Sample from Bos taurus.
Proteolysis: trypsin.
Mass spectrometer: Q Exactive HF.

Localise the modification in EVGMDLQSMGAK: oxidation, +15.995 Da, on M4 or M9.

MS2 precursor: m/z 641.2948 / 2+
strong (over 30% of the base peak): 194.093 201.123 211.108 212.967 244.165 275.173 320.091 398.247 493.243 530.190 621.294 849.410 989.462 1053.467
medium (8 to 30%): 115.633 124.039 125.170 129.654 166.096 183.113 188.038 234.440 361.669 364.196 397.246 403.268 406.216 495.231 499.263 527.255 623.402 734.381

The modification lies on M4, hence EVGM[Oxidation]DLQSMGAK. The site that agrees with y5 at 493.243, y6 at 621.294 and y8 at 849.410 is M4 and not M9.

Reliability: secure
Identified fragments: 275.17 y3; 406.22 y4; 493.24 y5; 621.29 y6; 734.38 y7; 849.41 y8; 1053.47 y10; 211.11 b2-H2O; 530.19 b5-H2O; 201.12 a2; 320.09 int(GM[Oxidation]D)